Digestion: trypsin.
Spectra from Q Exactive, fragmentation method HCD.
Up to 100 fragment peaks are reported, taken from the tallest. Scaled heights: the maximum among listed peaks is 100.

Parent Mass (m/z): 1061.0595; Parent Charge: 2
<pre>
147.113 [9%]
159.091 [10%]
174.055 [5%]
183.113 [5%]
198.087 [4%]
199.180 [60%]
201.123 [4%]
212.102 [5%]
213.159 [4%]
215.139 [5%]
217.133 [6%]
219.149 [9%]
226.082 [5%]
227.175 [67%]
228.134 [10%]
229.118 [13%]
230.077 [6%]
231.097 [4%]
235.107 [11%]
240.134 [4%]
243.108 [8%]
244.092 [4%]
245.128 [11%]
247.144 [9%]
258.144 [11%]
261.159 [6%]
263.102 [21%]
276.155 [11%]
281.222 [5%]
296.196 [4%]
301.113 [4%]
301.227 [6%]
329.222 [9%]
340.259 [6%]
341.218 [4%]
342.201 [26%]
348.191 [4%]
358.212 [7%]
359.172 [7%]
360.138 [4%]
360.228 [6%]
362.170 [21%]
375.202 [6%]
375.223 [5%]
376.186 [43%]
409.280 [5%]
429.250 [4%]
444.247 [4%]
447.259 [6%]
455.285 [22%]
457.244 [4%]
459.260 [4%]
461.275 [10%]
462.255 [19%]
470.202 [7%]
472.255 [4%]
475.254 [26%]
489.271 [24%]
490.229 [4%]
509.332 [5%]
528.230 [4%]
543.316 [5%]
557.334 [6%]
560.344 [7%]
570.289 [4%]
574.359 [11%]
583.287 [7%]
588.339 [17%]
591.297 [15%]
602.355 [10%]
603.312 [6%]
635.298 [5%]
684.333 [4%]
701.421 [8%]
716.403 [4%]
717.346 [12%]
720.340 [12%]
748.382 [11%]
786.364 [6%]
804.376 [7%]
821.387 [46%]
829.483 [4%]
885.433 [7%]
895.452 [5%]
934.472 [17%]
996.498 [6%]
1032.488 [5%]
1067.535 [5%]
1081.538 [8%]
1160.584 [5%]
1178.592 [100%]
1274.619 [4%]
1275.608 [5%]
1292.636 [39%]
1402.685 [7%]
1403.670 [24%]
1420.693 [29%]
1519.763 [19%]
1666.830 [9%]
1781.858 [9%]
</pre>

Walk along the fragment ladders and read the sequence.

Precursor (2+) at m/z 1061.0595: neutral mass 2120.104 Da.

Take water plus a proton (19.018) as the start and read the y series from the C-terminus:
y1 147.113: +128.095 = K
y2 276.155: +129.042 = E
y3 375.223: +99.068 = V
y4 462.255: +87.032 = S
y5 591.297: +129.042 = E
y6 720.340: +129.043 = E
y7 821.387: +101.047 = T
y8 934.472: +113.085 = L/I
y9 1081.538: +147.066 = F
y10 1178.592: +97.054 = P
y11 1292.636: +114.044 = N
y12 1420.693: +128.057 = Q
y13 1519.763: +99.070 = V
y14 1666.830: +147.067 = F
y15 1781.858: +115.028 = D
From the final y ion to the whole peptide (MH+): 339.25 = unidentified residues

b series, N-terminal residue first, counted from a proton (1.007):
b2 227.175: +226.168 = a gap consistent with L/I + L/I
b3 340.259: +113.084 = L/I
b4 455.285: +115.026 = D
b5 602.355: +147.070 = F
b6 701.421: +99.066 = V
b7 829.483: +128.062 = Q

Combined: [gap 226.168]LDFVQNPFLTEESVEK. These steps give only the mass of each gap. Read L as L or I.

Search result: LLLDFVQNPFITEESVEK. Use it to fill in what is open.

The gap of 226.168 is LL, calculated 226.168.
Its calculated mass is 2120.104 Da, and the precursor gives 2120.104.

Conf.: 0.99
Peak identities: 147.113 y1, 199.180 a2, 201.123 internal-LD-CO, 212.102 internal-NP, 215.139 internal-IT, 217.133 internal-PF-CO, 219.149 internal-FV-CO, 227.175 b2, 228.134 internal-VQ, 229.118 internal-LD, 231.097 internal-TE, 235.107 internal-DF-CO, 243.108 internal-QN, 245.128 internal-PF, 247.144 internal-FV, 258.144 y2-H2O, 261.159 internal-FI, 263.102 internal-DF, 276.155 y2, 340.259 b3, 342.201 internal-LLD, 358.212 internal-PFI, 359.172 internal-NPF, 360.138 internal-TEE, 362.170 internal-DFV, 375.202 internal-FVQ, 375.223 y3, 376.186 internal-LDF, 444.247 y4-H2O, 455.285 b4, 459.260 internal-PFIT, 462.255 y4, 472.255 internal-NPFI, 475.254 internal-LDFV, 489.271 internal-LLDF, 490.229 internal-DFVQ, 574.359 a5, 591.297 y5, 602.355 b5, 701.421 b6, 717.346 internal-PFITEE, 720.340 y6, 821.387 y7, 829.483 b7, 934.472 y8, 1081.538 y9, 1160.584 y10-H2O, 1178.592 y10, 1274.619 y11-H2O, 1275.608 y11-NH3, 1292.636 y11, 1402.685 y12-H2O, 1403.670 y12-NH3, 1420.693 y12, 1519.763 y13, 1666.830 y14, 1781.858 y15